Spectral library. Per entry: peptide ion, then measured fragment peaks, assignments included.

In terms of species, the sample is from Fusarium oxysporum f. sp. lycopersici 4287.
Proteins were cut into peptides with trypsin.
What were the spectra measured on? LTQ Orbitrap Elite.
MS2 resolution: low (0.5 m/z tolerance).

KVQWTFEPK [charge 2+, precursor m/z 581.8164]
127.10   9, 129.15   97 [y1-H2O], 130.07   19, 136.14   8
147.03   46 [y1], 149.04   29, 167.09   16, 169.19   13
173.07   10, 174.98   11, 183.27   20, 185.09   18
187.18   39, 199.14   16, 209.03   10, 213.05   10
215.26   22, 218.18   8, 223.02   10, 226.13   21 [y2-H2O]
228.18   13 [b2], 235.73   9, 244.18   100 [y2], 245.03   9
257.92   12, 269.96   12, 280.01   11, 298.05   14
315.19   20, 355.18   31, 362.09   21, 373.62   46
391.98   22, 412.23   28, 414.46   24, 421.31   29
430.41   72, 431.34   25, 443.12   33, 470.09   36
472.37   19, 487.53   22, 499.93   18, 508.25   18
544.98   15, 563.72   31, 570.55   17, 588.78   15
603.21   12, 621.35   17 [y5], 631.54   9, 674.66   11
715.31   9, 773.11   11, 790.49   12 [b6], 807.42   16 [y6]
820.24   15, 837.91   9, 857.24   9, 861.65   9
917.90   14, 919.48   15 [b7], 935.48   12 [y7], 936.61   12
Confidence: almost certain, 99%

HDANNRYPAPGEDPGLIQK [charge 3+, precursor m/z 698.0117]
129.20   33 [y1-H2O], 130.11   19, 147.17   24 [y1], 155.06   18
181.24   15, 221.14   30, 225.10   25 [a2], 239.12   26
240.18   19, 242.18   8, 253.11   55 [b2], 257.18   33 [y2-H2O]
258.16   62 [y2-NH3], 275.21   25 [y2], 295.11   23, 353.28   18
354.46   12, 355.25   15, 369.15   10, 381.20   13
388.29   12 [y3], 399.15   43, 400.21   14, 422.54   11
436.40   19 [b7²⁺], 484.98   22 [b8²⁺], 506.35   18, 512.22   14
520.45   33 [b9²⁺], 553.30   10, 597.59   9 [b11²⁺], 638.44   19 [y6-NH3]
655.55   88 [y6], 656.46   30 [y6+i], 662.09   14 [b12²⁺], 666.28   11
710.67   21, 719.55   83 [b13²⁺], 720.38   23, 753.77   10
787.61   25 [b15-H2O²⁺], 788.46   16, 796.72   100 [b15²⁺], 797.60   11
839.21   19, 840.32   9, 844.63   8, 853.21   37 [b16²⁺]
854.13   15, 871.56   9 [b7], 902.47   9, 903.48   8
921.36   11, 978.47   14, 1011.64   14, 1012.69   8
1039.58   36 [b9], 1040.57   17 [b9+i], 1041.54   12, 1053.73   13 [y10]
1185.67   28, 1186.66   16, 1300.73   14, 1301.72   18
Confidence: almost certain, 99%

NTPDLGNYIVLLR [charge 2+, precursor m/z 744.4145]
129.19   39, 130.12   43, 143.12   34, 147.08   22
157.16   20 [y1-H2O], 159.06   57, 170.00   32, 171.10   43
175.10   49 [y1], 180.10   23, 181.08   16, 185.13   64
187.17   29, 188.14   72 [a2], 213.15   99, 214.05   18
216.20   32 [b2], 217.25   17, 244.19   42, 283.07   17
288.23   27 [y2], 298.29   52, 311.15   17, 315.09   29
326.17   32, 345.07   19, 383.13   16, 401.39   21 [y3]
413.47   18, 416.22   16, 430.34   18, 452.18   24
480.25   26, 495.24   19, 500.42   35 [y4], 501.41   18
539.60   17, 576.97   17, 590.35   16, 613.47   53 [y5]
614.53   29, 615.45   27, 616.71   25, 637.35   43
660.49   18, 713.59   17, 735.88   18, 776.66   30 [y6]
890.71   22 [y7], 891.66   19, 947.58   100 [y8], 948.61   49 [y8+i]
1011.59   17, 1012.74   21, 1045.58   16, 1060.76   79 [y9]
1061.80   55 [y9+i], 1062.70   34, 1174.69   18, 1175.79   64 [y10]
1176.76   36 [y10+i], 1272.85   68 [y11], 1273.84   72, 1274.77   17
Confidence: almost certain, 99%

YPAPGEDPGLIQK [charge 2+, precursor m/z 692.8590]
129.11   37 [y1-H2O], 130.18   21, 136.11   36, 141.04   29
147.09   39 [y1], 166.69   12, 169.07   26, 205.17   21
216.08   19, 217.01   10, 233.16   56 [a2], 234.24   20
240.21   19, 257.15   32 [y2-H2O], 258.11   33 [y2-NH3], 259.18   21
261.13   62 [b2], 262.18   19, 275.22   20 [y2], 332.20   40 [b3]
333.12   13, 353.13   23, 358.35   30, 361.27   38
372.21   21, 381.36   20, 388.17   23 [y3], 399.13   70
411.00   19, 432.35   19, 447.26   21, 463.30   33
464.76   27, 468.11   19, 485.54   28, 492.15   24
521.85   22, 527.37   99 [y10²⁺], 531.10   20, 570.58   18
575.48   16, 594.12   18, 599.49   16, 612.10   18
629.24   14, 638.53   17, 655.43   100 [y6], 656.47   56 [y6+i]
666.63   16, 730.38   15 [b7], 731.34   15, 780.52   13
852.96   11, 884.56   13, 890.29   12, 902.56   11
907.59   12, 956.64   15 [y9], 957.61   10 [y9+i], 994.62   12
1053.63   65 [y10], 1054.72   31 [y10+i], 1055.65   14, 1126.60   12
Confidence: almost certain, 99%